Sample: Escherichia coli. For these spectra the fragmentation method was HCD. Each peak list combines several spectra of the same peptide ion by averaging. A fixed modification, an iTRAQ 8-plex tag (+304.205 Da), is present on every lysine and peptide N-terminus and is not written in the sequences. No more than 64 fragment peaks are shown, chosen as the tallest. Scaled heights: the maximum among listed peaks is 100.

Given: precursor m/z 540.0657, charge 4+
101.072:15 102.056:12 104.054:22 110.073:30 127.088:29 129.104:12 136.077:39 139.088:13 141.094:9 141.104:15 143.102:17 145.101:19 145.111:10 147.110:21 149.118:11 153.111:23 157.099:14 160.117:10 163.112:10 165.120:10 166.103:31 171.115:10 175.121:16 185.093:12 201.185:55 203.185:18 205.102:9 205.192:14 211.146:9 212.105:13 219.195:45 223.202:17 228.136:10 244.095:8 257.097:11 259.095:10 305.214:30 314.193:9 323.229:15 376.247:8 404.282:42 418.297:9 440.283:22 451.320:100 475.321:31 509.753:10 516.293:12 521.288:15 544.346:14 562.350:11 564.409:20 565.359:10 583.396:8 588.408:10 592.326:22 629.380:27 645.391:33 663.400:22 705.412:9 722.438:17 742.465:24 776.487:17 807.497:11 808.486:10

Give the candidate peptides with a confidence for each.
#1 VASTLLGATTMDQLK: high, 99%

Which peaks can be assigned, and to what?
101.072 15 imm. Q
102.056 12 ?
104.054 22 imm. M
110.073 30 ?
127.088 29 ?
129.104 12 ?
136.077 39 ?
139.088 13 ?
141.094 9 ?
141.104 15 ?
143.102 17 ?
145.101 19 ?
145.111 10 ?
147.110 21 ?
149.118 11 ?
153.111 23 ?
157.099 14 ?
160.117 10 ?
163.112 10 ?
165.120 10 ?
166.103 31 ?
171.115 10 ?
175.121 16 ?
185.093 12 ?
201.185 55 ?
203.185 18 ?
205.102 9 ?
205.192 14 ?
211.146 9 ?
212.105 13 ?
219.195 45 ?
223.202 17 ?
228.136 10 ?
244.095 8 ?
257.097 11 ?
259.095 10 ?
305.214 30 intact tag
314.193 9 ?
323.229 15 ?
376.247 8 ?
404.282 42 b1
418.297 9 ?
440.283 22 ?
451.320 100 y1
475.321 31 b2
509.753 10 ?
516.293 12 ?
521.288 15 ?
544.346 14 b3-H2O
562.350 11 b3
564.409 20 y2
565.359 10 ?
583.396 8 ?
588.408 10 ?
592.326 22 ?
629.380 27 ?
645.391 33 b4-H2O
663.400 22 b4
705.412 9 ?
722.438 17 ?
742.465 24 ?
776.487 17 b5
807.497 11 y4
808.486 10 ?

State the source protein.
Protein tas (tas, P0A9T4), residues 302 to 316.

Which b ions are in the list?
b1, b2, b3, b4 and b5.